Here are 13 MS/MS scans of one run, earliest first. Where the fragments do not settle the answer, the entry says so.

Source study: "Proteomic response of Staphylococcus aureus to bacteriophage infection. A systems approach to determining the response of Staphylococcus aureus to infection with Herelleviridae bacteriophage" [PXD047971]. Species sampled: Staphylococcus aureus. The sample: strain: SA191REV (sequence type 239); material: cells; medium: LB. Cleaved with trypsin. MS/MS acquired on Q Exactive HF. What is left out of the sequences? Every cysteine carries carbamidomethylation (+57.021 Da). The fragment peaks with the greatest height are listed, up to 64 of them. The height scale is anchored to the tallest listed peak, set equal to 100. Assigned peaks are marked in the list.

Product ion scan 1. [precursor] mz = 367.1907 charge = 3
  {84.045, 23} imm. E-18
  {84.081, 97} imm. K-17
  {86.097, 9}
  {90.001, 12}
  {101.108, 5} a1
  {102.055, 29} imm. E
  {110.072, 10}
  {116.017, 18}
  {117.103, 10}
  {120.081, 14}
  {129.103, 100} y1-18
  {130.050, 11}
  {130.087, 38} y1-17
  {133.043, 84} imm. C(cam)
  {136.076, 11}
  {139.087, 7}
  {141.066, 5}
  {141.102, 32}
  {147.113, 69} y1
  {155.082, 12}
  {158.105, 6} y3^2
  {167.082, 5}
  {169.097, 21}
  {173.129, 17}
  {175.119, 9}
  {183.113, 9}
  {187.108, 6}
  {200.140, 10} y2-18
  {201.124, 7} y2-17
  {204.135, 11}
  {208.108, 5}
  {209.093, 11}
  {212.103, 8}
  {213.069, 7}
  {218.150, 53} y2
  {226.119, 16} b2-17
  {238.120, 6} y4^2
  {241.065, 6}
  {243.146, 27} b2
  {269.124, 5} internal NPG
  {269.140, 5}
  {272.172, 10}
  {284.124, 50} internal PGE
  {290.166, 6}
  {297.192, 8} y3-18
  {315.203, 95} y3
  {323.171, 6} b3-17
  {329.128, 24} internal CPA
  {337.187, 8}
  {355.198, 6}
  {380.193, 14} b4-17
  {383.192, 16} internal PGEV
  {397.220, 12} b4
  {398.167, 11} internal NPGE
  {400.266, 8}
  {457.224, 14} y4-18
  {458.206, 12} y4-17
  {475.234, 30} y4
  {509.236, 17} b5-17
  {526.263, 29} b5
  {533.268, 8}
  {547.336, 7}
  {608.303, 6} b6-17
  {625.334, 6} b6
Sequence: KNPGEVCPAK
Posterior probability: 99%
Other possibilities: -

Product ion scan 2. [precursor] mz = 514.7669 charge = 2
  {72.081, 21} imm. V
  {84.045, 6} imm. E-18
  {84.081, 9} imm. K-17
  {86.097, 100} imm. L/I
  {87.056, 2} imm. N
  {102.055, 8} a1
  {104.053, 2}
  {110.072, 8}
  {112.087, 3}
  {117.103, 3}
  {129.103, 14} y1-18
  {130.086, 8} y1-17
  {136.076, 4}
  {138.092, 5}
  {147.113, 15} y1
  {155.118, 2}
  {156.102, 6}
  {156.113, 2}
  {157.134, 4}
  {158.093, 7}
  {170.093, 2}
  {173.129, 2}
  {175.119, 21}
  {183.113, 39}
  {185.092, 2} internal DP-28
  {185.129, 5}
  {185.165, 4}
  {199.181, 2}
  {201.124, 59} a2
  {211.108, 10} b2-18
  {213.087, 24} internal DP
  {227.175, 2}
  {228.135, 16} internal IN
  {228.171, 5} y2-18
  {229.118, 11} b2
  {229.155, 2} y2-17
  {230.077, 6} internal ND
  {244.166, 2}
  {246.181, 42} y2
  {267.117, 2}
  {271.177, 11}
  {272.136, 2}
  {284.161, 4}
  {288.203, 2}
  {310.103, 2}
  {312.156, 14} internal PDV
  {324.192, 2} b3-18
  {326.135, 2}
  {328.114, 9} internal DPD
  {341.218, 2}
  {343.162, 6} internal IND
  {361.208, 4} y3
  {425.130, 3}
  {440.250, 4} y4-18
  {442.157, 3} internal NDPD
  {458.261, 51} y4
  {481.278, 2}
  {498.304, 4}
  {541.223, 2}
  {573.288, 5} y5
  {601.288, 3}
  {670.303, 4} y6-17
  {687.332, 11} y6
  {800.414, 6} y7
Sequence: EVINDPDVK
Posterior probability: 99%
Other possibilities: -

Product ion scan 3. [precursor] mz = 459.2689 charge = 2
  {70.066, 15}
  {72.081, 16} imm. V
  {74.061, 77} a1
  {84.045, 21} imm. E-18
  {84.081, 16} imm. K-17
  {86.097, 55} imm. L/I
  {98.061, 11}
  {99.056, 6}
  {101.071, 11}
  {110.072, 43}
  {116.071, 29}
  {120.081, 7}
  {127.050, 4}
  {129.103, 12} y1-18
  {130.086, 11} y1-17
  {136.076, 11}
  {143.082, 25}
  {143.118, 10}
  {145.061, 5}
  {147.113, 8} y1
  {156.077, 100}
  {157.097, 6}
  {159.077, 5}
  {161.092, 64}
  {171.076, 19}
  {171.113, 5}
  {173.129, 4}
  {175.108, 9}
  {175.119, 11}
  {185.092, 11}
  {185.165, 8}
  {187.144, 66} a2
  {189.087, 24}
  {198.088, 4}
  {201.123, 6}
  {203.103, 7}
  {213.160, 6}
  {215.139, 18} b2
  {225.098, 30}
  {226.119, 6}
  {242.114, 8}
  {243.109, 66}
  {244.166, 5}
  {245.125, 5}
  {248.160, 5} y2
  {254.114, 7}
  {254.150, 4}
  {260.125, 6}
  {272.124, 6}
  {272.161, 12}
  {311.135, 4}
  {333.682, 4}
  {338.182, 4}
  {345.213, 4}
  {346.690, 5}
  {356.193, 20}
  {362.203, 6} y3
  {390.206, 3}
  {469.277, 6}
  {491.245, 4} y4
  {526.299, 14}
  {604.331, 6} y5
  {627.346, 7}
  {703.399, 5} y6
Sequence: TLVLENTK
Posterior probability: 99%
Other possibilities: -

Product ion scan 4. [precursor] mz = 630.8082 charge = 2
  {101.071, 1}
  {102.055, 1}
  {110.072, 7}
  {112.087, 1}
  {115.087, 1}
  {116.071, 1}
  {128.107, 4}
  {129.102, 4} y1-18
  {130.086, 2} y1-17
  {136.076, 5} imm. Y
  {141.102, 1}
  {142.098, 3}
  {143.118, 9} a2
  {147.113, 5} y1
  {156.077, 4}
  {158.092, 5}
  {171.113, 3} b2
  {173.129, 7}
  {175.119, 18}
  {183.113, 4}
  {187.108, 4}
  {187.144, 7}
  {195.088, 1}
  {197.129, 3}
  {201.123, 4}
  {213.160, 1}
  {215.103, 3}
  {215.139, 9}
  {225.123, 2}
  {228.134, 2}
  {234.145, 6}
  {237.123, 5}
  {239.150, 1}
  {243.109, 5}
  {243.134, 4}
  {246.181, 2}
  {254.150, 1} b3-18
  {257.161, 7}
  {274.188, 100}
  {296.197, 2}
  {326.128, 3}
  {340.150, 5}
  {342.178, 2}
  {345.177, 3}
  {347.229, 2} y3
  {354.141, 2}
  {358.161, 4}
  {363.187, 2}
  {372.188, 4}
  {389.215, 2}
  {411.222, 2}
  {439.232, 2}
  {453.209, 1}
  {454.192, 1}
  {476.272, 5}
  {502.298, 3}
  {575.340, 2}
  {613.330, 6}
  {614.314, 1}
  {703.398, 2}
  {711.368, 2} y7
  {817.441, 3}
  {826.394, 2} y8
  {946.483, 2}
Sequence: GITYDSGGYSIK
Posterior probability: 90%
Other possibilities: -
Another precursor seems to contribute: VTLENGAVLESK, 2+, precursor 630.35. Ions: 201.123 b2, 234.145 y2, 363.187 y3, 476.272 y4, 575.340 y5, 614.314 b6, 703.398 y7, 817.441 y8, 946.483 y9

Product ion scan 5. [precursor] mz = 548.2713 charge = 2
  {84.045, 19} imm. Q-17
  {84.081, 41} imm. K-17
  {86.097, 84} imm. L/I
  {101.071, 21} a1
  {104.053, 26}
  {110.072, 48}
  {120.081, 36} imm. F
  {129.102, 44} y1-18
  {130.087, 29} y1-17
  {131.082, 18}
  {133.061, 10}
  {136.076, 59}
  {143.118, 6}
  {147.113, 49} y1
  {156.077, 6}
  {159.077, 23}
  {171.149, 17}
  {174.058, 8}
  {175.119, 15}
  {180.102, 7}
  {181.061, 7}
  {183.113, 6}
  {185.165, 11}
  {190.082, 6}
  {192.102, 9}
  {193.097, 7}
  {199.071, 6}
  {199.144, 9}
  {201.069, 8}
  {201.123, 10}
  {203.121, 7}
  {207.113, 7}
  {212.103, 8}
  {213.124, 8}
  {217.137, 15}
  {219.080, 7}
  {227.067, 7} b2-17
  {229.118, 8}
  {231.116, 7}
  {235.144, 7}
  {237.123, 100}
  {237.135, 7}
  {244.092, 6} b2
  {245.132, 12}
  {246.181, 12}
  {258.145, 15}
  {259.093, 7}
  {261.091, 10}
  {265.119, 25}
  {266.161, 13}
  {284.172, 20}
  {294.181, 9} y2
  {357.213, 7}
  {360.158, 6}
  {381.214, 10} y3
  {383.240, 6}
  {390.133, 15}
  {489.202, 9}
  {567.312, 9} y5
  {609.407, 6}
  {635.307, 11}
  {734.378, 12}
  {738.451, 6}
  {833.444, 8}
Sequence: QDGDLSVSFK
Posterior probability: 98%
Other possibilities: -

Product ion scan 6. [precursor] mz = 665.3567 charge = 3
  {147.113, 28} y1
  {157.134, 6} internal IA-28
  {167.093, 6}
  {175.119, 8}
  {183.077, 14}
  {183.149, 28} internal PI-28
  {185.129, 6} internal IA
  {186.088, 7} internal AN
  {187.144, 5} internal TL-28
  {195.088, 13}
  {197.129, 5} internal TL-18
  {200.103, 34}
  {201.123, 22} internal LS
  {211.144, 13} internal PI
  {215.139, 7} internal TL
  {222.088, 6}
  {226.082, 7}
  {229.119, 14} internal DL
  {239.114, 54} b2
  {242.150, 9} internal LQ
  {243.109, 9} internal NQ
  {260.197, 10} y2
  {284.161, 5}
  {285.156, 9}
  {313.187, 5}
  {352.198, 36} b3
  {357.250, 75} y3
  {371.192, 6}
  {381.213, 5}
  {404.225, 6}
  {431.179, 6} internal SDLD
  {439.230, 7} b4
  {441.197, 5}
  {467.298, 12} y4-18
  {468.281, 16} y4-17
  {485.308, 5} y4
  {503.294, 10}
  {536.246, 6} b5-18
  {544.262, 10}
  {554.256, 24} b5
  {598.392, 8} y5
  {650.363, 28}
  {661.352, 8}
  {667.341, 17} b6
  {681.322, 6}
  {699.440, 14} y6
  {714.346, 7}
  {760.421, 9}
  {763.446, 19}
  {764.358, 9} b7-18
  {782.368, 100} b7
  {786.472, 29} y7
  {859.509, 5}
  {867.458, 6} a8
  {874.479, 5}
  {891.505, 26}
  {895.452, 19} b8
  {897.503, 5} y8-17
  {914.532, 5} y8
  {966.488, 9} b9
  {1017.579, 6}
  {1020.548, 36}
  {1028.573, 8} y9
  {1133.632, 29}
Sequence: THLSDLDIANQSTLQPIK
Posterior probability: 99%
Other possibilities: -

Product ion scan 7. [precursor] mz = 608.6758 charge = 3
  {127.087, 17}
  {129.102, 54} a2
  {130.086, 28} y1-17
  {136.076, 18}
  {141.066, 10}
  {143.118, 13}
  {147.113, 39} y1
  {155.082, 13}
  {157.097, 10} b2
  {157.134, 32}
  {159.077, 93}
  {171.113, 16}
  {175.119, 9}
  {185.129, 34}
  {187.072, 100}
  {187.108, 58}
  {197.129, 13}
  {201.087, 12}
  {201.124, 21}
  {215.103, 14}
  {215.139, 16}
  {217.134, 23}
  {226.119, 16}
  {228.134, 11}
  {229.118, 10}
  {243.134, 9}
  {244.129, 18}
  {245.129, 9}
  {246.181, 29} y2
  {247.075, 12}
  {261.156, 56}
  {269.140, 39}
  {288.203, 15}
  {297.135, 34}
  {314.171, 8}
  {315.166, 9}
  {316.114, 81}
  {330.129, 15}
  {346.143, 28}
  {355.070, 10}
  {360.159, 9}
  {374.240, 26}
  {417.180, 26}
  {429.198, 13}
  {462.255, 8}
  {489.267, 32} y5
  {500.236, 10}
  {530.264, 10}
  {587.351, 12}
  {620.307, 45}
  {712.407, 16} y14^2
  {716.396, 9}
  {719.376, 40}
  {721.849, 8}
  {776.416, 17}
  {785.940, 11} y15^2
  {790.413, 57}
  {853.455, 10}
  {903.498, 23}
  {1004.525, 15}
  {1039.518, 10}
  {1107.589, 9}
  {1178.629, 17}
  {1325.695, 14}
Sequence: VGPFAQLRPGAQLGADVK
Posterior probability: 90%
Other possibilities: -
Another precursor seems to contribute: ALVPSGASTGEHEAVELR, 3+, precursor 608.32. Ions: 175.119 y1, 185.129 b2, 288.203 y2, 587.351 y5, 716.396 y6, 853.455 y7, 1039.518 y9

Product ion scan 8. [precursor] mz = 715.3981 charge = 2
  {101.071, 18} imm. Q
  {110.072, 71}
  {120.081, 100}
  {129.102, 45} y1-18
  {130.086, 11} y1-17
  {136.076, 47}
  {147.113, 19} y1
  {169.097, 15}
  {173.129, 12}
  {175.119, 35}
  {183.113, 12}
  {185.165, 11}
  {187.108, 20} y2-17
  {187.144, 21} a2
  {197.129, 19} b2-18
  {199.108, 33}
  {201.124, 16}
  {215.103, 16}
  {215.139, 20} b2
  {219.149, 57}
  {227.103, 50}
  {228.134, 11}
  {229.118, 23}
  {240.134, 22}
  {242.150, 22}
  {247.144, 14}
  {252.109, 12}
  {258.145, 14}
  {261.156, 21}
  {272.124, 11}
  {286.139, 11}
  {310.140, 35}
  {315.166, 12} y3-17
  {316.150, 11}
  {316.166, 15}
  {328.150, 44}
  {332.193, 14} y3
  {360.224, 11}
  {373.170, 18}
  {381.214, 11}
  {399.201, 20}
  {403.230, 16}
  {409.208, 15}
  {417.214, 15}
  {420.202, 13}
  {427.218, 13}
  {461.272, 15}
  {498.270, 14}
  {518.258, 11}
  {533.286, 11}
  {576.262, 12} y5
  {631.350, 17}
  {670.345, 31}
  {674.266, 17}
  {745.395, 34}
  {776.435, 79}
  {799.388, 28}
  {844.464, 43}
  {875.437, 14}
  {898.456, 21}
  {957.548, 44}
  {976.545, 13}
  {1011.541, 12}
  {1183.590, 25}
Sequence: LTLQVVSIDEQGK
Posterior probability: 90%
Other possibilities: -
Another precursor seems to contribute: GGLPETVPAFTVNK, 2+, precursor 715.39. Ions: 228.134 b3, 261.156 y2, 360.224 y3, 461.272 y4, 776.435 y7, 976.545 y9

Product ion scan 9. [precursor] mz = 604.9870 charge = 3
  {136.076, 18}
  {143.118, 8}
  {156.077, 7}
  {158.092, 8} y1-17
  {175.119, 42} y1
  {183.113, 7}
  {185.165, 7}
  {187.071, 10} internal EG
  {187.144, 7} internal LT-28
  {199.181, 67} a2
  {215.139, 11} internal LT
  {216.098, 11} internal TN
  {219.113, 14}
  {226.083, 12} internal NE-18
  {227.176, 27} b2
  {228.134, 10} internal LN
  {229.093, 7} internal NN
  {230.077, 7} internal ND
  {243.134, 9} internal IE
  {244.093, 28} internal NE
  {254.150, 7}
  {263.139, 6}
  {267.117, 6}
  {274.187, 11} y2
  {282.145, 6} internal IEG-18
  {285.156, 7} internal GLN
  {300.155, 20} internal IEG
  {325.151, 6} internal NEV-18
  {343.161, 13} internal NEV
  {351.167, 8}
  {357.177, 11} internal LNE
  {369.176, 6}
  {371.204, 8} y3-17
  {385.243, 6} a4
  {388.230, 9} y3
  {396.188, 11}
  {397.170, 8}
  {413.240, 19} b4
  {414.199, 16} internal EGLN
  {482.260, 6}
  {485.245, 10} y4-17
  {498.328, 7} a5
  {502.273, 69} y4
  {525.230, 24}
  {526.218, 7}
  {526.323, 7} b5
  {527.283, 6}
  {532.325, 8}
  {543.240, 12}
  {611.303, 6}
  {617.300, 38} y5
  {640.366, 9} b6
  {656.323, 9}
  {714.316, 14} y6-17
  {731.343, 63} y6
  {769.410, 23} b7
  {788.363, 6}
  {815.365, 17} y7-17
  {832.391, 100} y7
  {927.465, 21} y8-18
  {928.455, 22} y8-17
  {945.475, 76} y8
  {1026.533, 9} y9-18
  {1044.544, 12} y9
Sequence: IIEGLNEVLTNDNNVR
Posterior probability: 99%
Other possibilities: -

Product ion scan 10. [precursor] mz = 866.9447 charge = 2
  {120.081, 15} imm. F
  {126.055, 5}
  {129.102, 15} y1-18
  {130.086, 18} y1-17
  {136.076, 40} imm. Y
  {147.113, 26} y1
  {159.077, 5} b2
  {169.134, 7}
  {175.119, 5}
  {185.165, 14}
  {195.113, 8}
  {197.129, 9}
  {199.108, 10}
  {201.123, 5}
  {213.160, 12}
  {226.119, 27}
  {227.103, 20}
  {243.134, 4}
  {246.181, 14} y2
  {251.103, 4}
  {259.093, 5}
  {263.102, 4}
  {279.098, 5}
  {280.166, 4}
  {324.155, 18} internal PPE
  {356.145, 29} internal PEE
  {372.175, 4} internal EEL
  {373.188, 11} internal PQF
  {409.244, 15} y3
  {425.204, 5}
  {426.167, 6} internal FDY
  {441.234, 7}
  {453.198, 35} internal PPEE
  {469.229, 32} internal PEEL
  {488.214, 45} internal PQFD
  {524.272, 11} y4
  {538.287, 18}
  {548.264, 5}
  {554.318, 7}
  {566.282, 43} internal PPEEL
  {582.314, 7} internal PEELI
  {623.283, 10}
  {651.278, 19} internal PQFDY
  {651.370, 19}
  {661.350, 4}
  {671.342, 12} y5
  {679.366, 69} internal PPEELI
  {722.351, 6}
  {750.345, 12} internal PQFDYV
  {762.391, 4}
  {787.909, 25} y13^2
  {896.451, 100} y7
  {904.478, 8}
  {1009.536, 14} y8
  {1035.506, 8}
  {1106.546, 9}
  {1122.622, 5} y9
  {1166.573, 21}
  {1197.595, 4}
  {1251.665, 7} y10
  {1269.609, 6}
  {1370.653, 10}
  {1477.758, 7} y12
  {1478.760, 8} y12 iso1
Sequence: SAPPEELIPQFDYVK
Posterior probability: 99%
Other possibilities: -

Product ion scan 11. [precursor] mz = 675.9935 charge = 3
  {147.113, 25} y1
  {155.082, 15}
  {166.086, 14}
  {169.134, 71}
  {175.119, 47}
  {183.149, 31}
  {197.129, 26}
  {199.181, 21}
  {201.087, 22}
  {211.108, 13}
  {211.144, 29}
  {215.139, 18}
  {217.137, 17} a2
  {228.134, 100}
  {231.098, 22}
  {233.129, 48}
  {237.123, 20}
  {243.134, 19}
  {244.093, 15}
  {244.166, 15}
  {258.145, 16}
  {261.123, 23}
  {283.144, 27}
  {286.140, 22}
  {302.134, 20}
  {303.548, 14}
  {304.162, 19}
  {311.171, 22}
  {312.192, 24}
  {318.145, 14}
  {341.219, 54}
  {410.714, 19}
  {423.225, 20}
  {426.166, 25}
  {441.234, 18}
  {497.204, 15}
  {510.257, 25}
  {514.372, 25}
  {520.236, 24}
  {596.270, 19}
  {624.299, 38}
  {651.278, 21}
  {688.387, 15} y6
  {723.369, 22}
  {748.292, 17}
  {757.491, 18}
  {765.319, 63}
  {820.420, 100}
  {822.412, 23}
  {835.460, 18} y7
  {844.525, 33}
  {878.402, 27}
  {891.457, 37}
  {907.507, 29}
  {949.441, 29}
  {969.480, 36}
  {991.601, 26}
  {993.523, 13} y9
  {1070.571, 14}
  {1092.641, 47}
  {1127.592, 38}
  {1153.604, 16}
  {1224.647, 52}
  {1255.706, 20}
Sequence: LMDGAEEVSTSAFADELIK
Posterior probability: 60%
Other possibilities: -

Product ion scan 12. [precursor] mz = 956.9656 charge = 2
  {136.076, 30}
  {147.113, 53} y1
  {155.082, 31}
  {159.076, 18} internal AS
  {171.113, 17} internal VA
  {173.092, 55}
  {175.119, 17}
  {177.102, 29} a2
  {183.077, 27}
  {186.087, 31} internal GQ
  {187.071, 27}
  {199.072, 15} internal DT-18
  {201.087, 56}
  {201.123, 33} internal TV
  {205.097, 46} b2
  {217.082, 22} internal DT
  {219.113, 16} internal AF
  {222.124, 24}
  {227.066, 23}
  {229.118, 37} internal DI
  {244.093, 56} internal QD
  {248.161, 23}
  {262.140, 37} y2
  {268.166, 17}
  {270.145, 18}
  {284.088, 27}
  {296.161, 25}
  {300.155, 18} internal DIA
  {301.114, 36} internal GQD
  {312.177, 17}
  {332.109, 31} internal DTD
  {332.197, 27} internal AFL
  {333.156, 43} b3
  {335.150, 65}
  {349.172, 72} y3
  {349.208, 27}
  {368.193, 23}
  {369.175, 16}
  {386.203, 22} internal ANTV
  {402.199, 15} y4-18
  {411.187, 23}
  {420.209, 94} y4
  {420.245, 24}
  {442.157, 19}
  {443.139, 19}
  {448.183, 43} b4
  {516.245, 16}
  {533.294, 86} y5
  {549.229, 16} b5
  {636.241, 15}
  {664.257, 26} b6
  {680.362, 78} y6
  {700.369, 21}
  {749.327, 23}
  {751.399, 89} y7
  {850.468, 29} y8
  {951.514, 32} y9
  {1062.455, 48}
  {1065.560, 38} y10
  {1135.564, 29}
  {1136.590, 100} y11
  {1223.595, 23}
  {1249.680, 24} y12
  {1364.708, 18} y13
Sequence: FGQDTDIANTVAFLASDK
Posterior probability: 99%
Other possibilities: -

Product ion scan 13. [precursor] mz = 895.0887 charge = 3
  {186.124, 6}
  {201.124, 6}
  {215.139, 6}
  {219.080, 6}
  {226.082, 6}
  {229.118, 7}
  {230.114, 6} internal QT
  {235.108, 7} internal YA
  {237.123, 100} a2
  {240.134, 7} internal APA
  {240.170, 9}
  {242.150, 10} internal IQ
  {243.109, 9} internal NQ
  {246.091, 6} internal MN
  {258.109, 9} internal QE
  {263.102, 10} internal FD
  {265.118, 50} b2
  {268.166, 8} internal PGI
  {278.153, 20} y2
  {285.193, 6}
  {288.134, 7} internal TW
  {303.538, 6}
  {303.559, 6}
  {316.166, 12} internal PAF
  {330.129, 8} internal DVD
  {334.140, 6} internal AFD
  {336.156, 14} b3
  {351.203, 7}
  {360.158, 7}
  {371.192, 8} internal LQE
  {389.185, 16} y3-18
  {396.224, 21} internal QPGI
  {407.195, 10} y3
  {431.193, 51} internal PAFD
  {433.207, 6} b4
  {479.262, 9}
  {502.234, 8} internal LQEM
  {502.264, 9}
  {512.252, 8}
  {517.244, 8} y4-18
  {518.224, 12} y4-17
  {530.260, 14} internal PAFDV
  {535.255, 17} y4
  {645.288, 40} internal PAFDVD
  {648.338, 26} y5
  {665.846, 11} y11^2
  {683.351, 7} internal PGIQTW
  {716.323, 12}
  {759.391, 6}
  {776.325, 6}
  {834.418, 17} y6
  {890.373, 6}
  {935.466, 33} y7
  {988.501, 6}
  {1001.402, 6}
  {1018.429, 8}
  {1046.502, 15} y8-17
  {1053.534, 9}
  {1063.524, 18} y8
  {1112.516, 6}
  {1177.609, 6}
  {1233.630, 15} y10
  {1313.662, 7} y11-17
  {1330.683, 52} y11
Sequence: TYAPAFDVDMNQPGIQTWLQEMK
Posterior probability: 99%
Other possibilities: -